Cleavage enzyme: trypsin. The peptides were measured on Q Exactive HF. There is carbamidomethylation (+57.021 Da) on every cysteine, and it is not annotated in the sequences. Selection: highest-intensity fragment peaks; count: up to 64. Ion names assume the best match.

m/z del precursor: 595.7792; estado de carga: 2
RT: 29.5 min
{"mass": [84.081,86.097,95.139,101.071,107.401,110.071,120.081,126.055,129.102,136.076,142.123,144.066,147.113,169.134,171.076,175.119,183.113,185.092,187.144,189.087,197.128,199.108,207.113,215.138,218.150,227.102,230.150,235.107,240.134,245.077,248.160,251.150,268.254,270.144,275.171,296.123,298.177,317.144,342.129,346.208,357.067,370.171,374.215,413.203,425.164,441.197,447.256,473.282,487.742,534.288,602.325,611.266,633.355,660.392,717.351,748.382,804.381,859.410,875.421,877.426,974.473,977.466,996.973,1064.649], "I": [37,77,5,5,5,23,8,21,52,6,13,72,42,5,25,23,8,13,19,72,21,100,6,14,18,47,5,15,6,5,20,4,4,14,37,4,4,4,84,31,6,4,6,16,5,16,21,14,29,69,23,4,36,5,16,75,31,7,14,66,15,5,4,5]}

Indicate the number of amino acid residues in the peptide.
12 residues in total.

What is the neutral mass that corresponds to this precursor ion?
1189.544 Da = 2 × (m/z − 1.00728).

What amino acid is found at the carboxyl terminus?
That is lysine (K).

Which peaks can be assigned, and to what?
y1 +K (147.113) | y2 +A (218.150) | y3 +G (275.171) | y4 +A (346.208) | y5 +T (447.256) | y6 +S (534.288) | y7 +V (633.355) | y8 +D (748.382) | y9 +E (877.426) | y10 +P (974.473) | y10++ (487.742) | y1-H2O (129.102) | y9-H2O (859.410) | b3-H2O (296.123) | b4-H2O (425.164) | a2 (189.087) | internal STAG (317.144) | internal PED (342.129) | internal PEDV (441.197) | immonium K-NH3 (84.081)

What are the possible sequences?
DTPEDVSTAGAK
Estimated confidence: 0.99

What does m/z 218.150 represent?
The ion at m/z 218.150 is y2, corresponding to the last 2 residues (AK), charge 1+.